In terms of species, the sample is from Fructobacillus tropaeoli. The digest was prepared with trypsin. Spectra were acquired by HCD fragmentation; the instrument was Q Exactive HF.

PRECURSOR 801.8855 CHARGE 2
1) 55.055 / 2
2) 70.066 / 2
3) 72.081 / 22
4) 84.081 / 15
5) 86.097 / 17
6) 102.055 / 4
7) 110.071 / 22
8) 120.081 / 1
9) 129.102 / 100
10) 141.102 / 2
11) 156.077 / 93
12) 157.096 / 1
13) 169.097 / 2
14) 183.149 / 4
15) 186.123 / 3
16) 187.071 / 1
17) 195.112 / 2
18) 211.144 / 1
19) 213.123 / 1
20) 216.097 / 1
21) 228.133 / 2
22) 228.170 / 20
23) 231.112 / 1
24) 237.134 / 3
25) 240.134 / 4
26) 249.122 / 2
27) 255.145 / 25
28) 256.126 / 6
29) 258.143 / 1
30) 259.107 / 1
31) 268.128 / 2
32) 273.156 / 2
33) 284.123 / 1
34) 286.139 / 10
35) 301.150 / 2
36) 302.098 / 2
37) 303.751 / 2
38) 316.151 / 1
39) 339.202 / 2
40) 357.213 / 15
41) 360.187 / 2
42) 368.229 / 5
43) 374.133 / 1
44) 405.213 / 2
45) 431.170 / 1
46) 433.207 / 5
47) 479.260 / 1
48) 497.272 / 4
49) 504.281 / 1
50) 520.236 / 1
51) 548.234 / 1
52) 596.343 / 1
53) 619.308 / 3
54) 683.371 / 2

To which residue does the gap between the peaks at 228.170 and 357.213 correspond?
Observed difference: 129.043. Matching residue: glutamate (E). Residue mass: 129.043.

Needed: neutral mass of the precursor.
(m/z − 1.00728) × 2 = 1601.756 Da.

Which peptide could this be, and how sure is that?
VKEFDGEDSVEIVH
Confidence: 99%
Next best: none close

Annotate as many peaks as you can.
156.077: y1
255.145: y2
368.229: y3
497.272: y4
596.343: y5
683.371: y6
228.170: b2
357.213: b3
504.281: b4
619.308: b5
237.134: y2-H2O
479.260: y4-H2O
211.144: b2-NH3
339.202: b3-H2O
187.071: int(GE)
240.134: int(KE-H2O)
258.143: int(KE)
302.098: int(DGE)
316.151: int(SVE)
405.213: int(KEF)
520.236: int(KEFD)
72.081: immonium V
84.081: immonium K-NH3
86.097: immonium L/I
102.055: immonium E
110.071: immonium H
120.081: immonium F

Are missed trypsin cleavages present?
1, C-terminal to K2.

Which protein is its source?
Bifunctional protein PyrR (pyrR, A0A3F3GWE0), residues 162 to 175.